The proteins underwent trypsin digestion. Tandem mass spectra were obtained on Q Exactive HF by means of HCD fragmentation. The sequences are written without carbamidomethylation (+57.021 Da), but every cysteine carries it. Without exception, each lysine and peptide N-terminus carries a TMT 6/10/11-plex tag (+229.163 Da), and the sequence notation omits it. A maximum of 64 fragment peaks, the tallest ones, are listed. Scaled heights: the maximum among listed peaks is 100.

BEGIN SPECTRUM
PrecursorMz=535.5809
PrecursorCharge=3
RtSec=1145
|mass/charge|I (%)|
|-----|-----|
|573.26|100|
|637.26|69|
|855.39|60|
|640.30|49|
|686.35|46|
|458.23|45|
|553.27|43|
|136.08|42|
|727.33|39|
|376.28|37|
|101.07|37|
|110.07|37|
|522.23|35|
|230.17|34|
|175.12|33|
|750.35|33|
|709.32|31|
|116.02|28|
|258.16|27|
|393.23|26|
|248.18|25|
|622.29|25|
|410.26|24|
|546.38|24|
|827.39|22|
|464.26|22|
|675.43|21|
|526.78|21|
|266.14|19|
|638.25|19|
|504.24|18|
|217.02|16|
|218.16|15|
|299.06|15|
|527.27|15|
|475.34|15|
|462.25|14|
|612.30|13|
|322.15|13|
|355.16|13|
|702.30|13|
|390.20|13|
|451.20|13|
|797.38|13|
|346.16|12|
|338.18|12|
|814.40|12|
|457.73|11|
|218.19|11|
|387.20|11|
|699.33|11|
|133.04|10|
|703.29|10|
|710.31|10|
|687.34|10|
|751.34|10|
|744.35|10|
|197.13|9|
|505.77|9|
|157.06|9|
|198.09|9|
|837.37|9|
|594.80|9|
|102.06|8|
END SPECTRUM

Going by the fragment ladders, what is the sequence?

Neutral precursor mass: 1603.721 Da, from m/z 535.5809 at charge 3+.

The y-ion series, read from the C-terminus, with a start of 19.018 (water plus a proton):
y1 175.12: +156.10 = R
y2 322.15: +147.03 = M(+15.99)
y3 451.20: +129.05 = E
y4 522.23: +71.03 = A
y5 637.26: +115.03 = D
y6 750.35: +113.09 = L/I
Beyond the last y ion, up to the whole peptide (MH+): 854.38 = a gap that this step does not resolve

b series, N-terminal residue first, counted from a proton (1.007):
b1 393.23: +392.22 = Y with the terminal +229.16
b2 553.27: +160.04 = C(+57.02)
b3 640.30: +87.03 = S
b4 727.33: +87.03 = S
b5 855.39: +128.06 = Q

It matches YCSSQIDAEM(+15.99)R, which is 1603.717 Da by calculation. Telling L from I takes more than these masses.

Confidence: 99%
Interpreted peaks: immonium Q 101.07; immonium E 102.06; immonium C(cam) 133.04; immonium Y 136.08; y(1)+ 175.12; cleaved tag 230.17; y(2)-CH4SO+ 258.16; y(2)+ 322.15; y(3)-CH4SO+ 387.20; b(1)+ 393.23; y(3)+ 451.20; y(4)-CH4SO+ 458.23; y(4)+ 522.23; b(2)+ 553.27; y(5)-CH4SO+ 573.26; a(3)+ 612.30; b(3)-H2O+ 622.29; y(5)+ 637.26; b(3)+ 640.30; y(6)-CH4SO+ 686.35; a(4)+ 699.33; b(4)-H2O+ 709.32; b(4)+ 727.33; y(6)+ 750.35; a(5)+ 827.39; b(5)-H2O+ 837.37; b(5)+ 855.39